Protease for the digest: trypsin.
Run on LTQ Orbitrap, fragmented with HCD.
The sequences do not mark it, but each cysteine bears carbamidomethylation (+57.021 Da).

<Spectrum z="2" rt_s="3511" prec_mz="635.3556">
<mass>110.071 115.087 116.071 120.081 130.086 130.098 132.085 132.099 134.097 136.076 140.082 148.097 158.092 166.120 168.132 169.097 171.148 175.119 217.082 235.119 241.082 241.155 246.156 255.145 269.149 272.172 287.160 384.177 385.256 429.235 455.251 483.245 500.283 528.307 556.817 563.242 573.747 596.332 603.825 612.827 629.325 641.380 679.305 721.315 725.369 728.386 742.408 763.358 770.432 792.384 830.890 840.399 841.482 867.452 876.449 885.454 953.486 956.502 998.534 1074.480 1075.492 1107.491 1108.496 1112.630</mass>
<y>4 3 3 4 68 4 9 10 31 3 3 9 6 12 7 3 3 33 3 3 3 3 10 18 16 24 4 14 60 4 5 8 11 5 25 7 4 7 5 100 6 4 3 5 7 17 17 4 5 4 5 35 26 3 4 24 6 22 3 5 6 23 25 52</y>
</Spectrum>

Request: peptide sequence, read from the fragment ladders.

The precursor ion (m/z 635.3556, charge 2+) has a neutral mass of 1268.697 Da.

The y ions, taken from the C-terminus, build up from water plus a proton (19.018):
y1 175.119: +156.101 = R
y2 272.172: +97.053 = P
y3 385.256: +113.084 = L/I
y4 500.283: +115.027 = D
y5 629.325: +129.042 = E
y6 742.408: +113.083 = L/I
y7 841.482: +99.074 = V
y8 956.502: +115.020 = D
y9 1112.630: +156.128 = K(+28.03)
Step from the last y ion to MH+: 157.07 = E with the terminal +28.03

The b-ion series, read from the N-terminus, with a start of 1.007 (one proton):
b? 429.235: +428.228 = unidentified residues
b? 528.307: +99.072 = V
b? 641.380: +113.073 = L/I
b? 770.432: +129.052 = E
b? 885.454: +115.022 = D
b? 998.534: +113.080 = L/I
Delta mass, final b ion to full peptide (MH+ minus water): 253.16 = possibly P + R

The matched sequence, (+28.03)-EK(+28.03)DVLEDIPR, has a theoretical mass of 1268.698 Da. Caveat: nothing in these steps tells L from I.

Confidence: strong, 90%
Matched peaks: 130.086 (a1) | 385.256 (y3) | 1112.630 (y9) | 175.119 (y1) | 841.482 (y7) | 556.817 (y9 2+) | 885.454 (b7) | 272.172 (y2) | 956.502 (y8) | 255.145 (y2-NH3) | 742.408 (y6) | 500.283 (y4) | 629.325 (y5) | 158.092 (y1-NH3) | 528.307 (b4) | 770.432 (b6) | 641.380 (b5) | 429.235 (b3) | 998.534 (b8) | 867.452 (b7-H2O)